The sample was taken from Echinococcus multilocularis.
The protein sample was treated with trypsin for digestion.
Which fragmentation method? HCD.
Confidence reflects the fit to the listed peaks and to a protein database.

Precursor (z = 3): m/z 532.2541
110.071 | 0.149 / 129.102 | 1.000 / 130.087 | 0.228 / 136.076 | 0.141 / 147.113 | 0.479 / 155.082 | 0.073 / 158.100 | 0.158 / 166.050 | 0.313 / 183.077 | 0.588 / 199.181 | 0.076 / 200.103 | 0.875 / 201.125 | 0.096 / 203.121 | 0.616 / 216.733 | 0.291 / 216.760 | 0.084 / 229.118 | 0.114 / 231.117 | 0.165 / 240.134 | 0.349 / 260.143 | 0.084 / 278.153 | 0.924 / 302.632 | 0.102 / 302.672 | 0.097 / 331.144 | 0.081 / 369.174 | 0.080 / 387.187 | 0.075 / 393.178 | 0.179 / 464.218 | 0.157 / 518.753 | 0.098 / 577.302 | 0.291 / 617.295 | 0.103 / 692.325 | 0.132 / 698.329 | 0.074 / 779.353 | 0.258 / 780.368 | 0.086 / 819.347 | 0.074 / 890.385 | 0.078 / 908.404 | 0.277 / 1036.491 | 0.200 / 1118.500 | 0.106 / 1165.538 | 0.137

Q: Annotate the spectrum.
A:
y1-H2O 129.10
y1-NH3 130.09
y1 147.11
b2-NH3 183.08
b2 200.10
int VE-CO 201.13
int MV-CO 203.12
int VE 229.12
int MV 231.12
y2-H2O 260.14
y2 278.15
b3 331.14
int EKE-H2O 369.17
int EKE 387.19
y3 393.18
y4 464.22
y9(2+) 518.75
y5 577.30
y6 692.33
y12(2+) 698.33
y7 779.35
y8-H2O 890.39
y8 908.40
y9 1036.49
y10 1165.54

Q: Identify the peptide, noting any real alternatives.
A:
* AQMVEKESDLADMK | 99%